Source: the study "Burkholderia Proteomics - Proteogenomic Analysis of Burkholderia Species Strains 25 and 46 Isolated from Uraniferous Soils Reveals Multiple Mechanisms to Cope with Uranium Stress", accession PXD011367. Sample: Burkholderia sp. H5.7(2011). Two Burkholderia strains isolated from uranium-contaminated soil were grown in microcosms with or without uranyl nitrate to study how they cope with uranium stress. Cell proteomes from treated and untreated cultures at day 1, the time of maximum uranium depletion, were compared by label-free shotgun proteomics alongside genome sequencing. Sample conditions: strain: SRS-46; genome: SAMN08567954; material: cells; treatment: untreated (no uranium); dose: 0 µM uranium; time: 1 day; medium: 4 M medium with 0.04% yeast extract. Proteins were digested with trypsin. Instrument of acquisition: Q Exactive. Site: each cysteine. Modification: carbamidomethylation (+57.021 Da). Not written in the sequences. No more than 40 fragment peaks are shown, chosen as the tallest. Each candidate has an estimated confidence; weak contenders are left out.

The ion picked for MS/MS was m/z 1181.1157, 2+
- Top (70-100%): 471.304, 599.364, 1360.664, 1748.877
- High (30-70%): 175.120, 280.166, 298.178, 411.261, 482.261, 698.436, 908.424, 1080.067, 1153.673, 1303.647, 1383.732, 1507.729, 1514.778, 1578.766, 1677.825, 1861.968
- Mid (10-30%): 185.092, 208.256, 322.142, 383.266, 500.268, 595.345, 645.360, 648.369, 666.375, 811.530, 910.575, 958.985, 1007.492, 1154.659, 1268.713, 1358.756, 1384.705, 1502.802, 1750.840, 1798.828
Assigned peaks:
- y1, 175.12
- y4, 471.30
- y6, 599.36
- y7, 698.44
- y8, 811.53
- y9, 910.58
- y11, 1153.67
- y12, 1268.71
- y13, 1383.73
- y14, 1514.78
- y15, 1677.83
- y16, 1748.88
- y17, 1861.97
- y20²⁺, 1080.07
- b5, 500.27
- b2-H2O, 185.09
- b5-H2O, 482.26
- b6-H2O, 595.35
- b7-H2O, 666.38
- int. PSI-H2O, 280.17
- int. PSI, 298.18
- int. PSII, 411.26
Top hit: TTPSIIAYMDDNEVLVGAPAKR - very high
Modifications: none
Elemental formula: C103H169N27O34S
Precursor error: +5.2 ppm
Matched intensity: 63%
Bond coverage: 14 of 21
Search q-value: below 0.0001